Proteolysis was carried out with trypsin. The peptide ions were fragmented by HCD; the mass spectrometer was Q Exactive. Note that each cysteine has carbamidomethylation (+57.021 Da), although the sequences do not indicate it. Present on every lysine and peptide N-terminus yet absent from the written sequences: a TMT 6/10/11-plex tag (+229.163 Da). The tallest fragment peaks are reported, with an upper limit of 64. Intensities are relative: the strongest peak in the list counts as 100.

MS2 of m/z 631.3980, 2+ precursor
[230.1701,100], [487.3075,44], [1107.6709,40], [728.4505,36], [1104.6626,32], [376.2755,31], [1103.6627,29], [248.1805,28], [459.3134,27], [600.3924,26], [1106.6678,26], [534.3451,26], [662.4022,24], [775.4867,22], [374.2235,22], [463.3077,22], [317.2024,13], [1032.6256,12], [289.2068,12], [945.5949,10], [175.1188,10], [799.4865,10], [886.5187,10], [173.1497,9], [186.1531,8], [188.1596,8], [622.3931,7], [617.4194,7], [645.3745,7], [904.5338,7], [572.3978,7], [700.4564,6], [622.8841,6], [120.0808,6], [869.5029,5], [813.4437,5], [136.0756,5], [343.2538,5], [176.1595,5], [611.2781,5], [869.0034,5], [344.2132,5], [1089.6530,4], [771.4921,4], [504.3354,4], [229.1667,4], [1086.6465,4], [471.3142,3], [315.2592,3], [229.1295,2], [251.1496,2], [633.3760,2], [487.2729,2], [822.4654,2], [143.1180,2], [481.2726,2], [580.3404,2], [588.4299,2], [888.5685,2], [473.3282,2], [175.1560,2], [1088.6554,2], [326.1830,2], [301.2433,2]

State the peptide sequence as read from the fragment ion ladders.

Precursor m/z = 631.3980, charge = 2+, neutral mass = 1260.781 Da.

y fragments, read from the C-terminus, starting with one water and one proton (19.018):
y1 376.2755: +357.2577 = K(+229.16)
y2 463.3077: +87.0322 = S
y3 534.3451: +71.0374 = A
y4 662.4022: +128.0571 = Q
y5 775.4867: +113.0845 = L/I
y6 888.5685: +113.0818 = L/I
y7 945.5949: +57.0264 = G
Subtracting the last y ion from MH+: 316.19 = S with the terminal +229.16

b ions read from the N-terminal end; the starting point is a proton (1.007):
b1 317.2024: +316.1951 = S with the terminal +229.16
b2 374.2235: +57.0211 = G
b3 487.3075: +113.0840 = L/I
b4 600.3924: +113.0849 = L/I
b5 728.4505: +128.0581 = Q
b6 799.4865: +71.0360 = A
b7 886.5187: +87.0322 = S
Gap between the last b ion and the whole peptide (MH+, less water): 357.26 = K(+229.16)

Record: peptide SGLLQASK, matched; mass 1260.781 Da, calculated. Caveat: nothing in these steps tells L from I.

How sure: confident, 99%
Assignments:
230.17	cleaved tag
289.21	a1
317.20	b1
374.22	b2
376.28	y1
459.31	a3
463.31	y2
487.31	b3
534.35	y3
572.40	a4
600.39	b4
622.39	precursor-H2O^2
622.88	precursor-NH3^2
645.37	y4-NH3
662.40	y4
700.46	a5
728.45	b5
771.49	a6
775.49	y5
799.49	b6
886.52	b7
888.57	y6
945.59	y7